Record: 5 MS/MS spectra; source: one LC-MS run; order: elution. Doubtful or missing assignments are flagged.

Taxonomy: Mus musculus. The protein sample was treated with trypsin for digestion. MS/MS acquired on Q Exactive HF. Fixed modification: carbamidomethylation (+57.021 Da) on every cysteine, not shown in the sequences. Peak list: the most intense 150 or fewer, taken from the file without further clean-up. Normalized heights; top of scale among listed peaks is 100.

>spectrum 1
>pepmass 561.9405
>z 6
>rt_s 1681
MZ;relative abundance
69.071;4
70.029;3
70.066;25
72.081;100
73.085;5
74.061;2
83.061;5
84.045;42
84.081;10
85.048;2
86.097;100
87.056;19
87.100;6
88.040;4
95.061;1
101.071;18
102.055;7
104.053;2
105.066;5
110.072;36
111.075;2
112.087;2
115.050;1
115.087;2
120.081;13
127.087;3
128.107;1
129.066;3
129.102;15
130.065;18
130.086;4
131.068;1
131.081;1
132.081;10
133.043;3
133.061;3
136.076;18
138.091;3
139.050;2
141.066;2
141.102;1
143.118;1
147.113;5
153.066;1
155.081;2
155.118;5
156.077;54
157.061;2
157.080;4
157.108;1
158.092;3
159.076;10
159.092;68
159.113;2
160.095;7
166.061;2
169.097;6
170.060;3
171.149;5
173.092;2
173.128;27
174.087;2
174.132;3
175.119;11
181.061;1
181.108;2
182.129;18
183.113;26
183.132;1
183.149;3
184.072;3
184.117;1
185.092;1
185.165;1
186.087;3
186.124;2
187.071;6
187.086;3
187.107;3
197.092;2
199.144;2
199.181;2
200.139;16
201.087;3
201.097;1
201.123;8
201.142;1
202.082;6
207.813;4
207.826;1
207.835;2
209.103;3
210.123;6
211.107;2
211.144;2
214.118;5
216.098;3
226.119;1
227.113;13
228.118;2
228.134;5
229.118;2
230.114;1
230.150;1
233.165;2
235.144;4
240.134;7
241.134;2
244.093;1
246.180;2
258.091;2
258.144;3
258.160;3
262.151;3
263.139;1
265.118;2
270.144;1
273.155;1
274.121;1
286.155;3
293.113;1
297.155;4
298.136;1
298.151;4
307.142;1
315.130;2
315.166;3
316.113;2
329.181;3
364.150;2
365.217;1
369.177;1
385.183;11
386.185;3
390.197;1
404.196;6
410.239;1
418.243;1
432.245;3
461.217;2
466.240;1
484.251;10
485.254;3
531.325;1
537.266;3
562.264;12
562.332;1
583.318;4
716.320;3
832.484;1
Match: unassigned
Measured neutral mass: 3365.599 Da

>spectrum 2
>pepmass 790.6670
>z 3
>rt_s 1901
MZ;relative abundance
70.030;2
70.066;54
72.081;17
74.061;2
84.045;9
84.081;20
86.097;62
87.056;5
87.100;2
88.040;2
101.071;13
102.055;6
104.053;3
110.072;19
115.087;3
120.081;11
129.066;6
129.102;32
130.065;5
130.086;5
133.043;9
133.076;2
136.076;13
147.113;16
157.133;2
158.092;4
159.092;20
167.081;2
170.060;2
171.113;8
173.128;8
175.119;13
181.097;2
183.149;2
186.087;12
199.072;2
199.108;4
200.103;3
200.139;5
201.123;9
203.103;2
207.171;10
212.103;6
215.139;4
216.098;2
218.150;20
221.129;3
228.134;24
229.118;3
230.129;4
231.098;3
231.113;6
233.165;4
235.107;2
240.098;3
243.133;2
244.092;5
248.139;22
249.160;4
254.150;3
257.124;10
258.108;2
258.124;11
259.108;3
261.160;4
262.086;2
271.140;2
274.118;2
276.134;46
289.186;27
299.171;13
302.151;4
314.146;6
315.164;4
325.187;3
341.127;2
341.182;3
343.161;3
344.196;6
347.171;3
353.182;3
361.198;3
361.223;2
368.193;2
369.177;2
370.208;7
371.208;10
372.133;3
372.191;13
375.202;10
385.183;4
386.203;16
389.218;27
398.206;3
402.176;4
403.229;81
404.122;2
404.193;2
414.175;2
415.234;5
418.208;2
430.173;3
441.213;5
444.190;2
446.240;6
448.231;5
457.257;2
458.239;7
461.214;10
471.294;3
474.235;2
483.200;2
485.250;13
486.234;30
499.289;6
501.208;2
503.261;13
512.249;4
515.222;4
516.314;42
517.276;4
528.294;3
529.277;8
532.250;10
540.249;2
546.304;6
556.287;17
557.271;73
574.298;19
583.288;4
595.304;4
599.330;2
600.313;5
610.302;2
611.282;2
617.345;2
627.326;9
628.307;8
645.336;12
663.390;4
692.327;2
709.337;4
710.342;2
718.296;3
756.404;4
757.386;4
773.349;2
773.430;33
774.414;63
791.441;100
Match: AGDWKCPNPTCENMNFSWR
Probability: 0.65
Runners-up: something unlisted (confidence 0.35)
Measured neutral mass: 2368.979 Da
Assigned peaks: immonium P at 70.07 | immonium T at 74.06 | immonium E-H2O at 84.05 | immonium K-NH3 at 84.08 | immonium N at 87.06 | immonium D at 88.04 | a2 at 101.07 | immonium E at 102.06 | immonium M at 104.05 | immonium F at 120.08 | b2 at 129.07 | immonium C(cam) at 133.04 | y1-NH3 at 158.09 | immonium W at 159.09 | y1 at 175.12 | a3 at 216.10 | b3 at 244.09 | y2 at 361.20 | a4 at 402.18 | b4 at 430.17 | y3 at 448.23 | y4 at 595.30 | y5 at 709.34 | y5 M+1 at 710.34 | b6 at 718.30

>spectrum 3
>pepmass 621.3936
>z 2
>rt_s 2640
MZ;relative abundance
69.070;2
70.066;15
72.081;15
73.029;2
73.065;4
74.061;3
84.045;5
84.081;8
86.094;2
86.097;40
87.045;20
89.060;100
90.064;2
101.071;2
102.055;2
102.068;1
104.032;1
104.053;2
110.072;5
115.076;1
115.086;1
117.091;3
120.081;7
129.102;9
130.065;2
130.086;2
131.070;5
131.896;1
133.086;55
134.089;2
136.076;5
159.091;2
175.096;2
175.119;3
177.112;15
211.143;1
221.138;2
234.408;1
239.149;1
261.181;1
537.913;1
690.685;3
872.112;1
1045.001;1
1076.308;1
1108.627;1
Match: unassigned
Measured neutral mass: 1240.773 Da

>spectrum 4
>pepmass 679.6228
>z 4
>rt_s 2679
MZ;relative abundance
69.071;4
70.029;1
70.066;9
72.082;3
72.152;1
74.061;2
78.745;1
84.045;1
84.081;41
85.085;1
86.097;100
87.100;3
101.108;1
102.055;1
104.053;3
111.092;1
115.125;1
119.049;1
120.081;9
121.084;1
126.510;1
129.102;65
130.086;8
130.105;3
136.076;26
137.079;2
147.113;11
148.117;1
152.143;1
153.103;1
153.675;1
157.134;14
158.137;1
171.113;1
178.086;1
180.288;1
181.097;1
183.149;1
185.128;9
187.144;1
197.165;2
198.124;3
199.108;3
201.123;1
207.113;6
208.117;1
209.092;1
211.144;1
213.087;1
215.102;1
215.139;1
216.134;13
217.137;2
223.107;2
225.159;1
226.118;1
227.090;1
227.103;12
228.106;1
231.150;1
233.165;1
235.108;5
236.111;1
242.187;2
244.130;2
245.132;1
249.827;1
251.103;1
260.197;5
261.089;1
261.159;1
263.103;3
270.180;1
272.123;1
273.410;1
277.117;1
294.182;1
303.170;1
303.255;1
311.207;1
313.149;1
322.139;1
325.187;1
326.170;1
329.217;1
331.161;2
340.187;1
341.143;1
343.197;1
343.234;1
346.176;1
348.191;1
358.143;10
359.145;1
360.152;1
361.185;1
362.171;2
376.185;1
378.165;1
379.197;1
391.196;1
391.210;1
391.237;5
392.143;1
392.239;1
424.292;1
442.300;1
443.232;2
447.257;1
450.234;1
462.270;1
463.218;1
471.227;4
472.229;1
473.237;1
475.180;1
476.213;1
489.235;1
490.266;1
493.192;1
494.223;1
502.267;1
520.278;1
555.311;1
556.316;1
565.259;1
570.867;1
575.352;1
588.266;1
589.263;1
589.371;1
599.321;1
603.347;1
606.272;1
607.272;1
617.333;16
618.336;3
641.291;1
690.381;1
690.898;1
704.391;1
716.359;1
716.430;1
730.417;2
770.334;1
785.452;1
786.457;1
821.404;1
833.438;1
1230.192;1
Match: IAYSKDFETLKVDFLSKLPEMLK
Probability: 0.90
Runners-up: n/a
Mods: none | Precursor error: +0.6 ppm | Matched intensity: 92% | Bond coverage: 9 of 22 | Protein's organism: Schistosoma japonicum | Measured neutral mass: 2714.462 Da | Residues whose order the peaks leave open: I1-A2, S4-D13, F14-K17
Assigned peaks: immonium P at 70.07 | immonium V at 72.08 | y1²⁺ at 74.06 | immonium E-H2O at 84.05 | immonium K-NH3 at 84.08 | immonium K-NH3 M+1 at 85.09 | immonium L/I at 86.10 | immonium L/I M+1 at 87.10 | immonium K at 101.11 | immonium E at 102.06 | immonium M at 104.05 | immonium F at 120.08 | immonium F M+1 at 121.08 | y1-H2O at 129.10 | y1-NH3 at 130.09 | y1-H2O M+1 at 130.11 | immonium Y at 136.08 | immonium Y M+1 at 137.08 | y1 at 147.11 | y1 M+1 at 148.12 | a2 at 157.13 | a2 M+1 at 158.14 | internal-LP-CO at 183.15 | b2 at 185.13 | internal-TL-CO at 187.14 | internal-SK-H2O at 198.12 | internal-PE-CO at 199.11 | internal-LS at 201.12 | internal-AY-CO at 207.11 | internal-AY-CO M+1 at 208.12 | internal-PE-H2O at 209.09 | internal-LP at 211.14 | internal-VD at 215.10 | internal-TL at 215.14 | internal-SK at 216.13 | internal-ML-CO at 217.14 | internal-YS-CO at 223.11 | internal-PE at 227.10 | internal-PE M+1 at 228.11 | internal-FL-CO at 233.17 | internal-AY at 235.11 | internal-AY M+1 at 236.11 | y2-H2O at 242.19 | internal-KD at 244.13 | internal-ML at 245.13 | internal-YS at 251.10 | y2 at 260.20 | internal-EM at 261.09 | internal-FL at 261.16 | internal-DF at 263.10 | internal-FE at 277.12 | internal-LSK-H2O at 311.21 | internal-AYS at 322.14 | internal-LSK at 329.22 | b6-NH3²⁺ at 331.16 | internal-LPE at 340.19 | internal-KVD at 343.20 | internal-TLK at 343.23 | b3 at 348.19 | internal-PEM at 358.14 | internal-PEM M+1 at 359.15 | internal-FET-H2O at 360.15 | internal-YSK-H2O at 361.19 | internal-VDF at 362.17 | internal-DFL at 376.19 | internal-FET at 378.17 | internal-YSK at 379.20 | internal-KDF at 391.20 | y3 at 391.24 | internal-DFE at 392.14 | y3 M+1 at 392.24 | internal-TLKV at 442.30 | internal-AYSK at 450.23 | internal-DFLS at 463.22 | internal-LPEM at 471.23 | internal-LPEM M+1 at 472.23 | internal-KVDF at 490.27 | internal-DFET at 493.19 | internal-YSKD at 494.22 | y4-H2O at 502.27 | y4 at 520.28 | y5-H2O at 599.32 | y10²⁺ at 603.35 | y5 at 617.33 | y5 M+1 at 618.34 | y6 at 730.42

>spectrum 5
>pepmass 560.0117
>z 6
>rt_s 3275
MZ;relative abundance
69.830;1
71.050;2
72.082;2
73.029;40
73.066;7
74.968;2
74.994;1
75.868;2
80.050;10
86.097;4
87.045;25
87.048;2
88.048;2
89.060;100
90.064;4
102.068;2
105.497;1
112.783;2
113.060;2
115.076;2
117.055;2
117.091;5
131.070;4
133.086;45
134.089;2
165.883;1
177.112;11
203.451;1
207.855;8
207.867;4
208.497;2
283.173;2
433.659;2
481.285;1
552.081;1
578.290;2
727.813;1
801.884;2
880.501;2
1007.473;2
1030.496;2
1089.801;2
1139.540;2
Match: unknown
Measured neutral mass: 3354.027 Da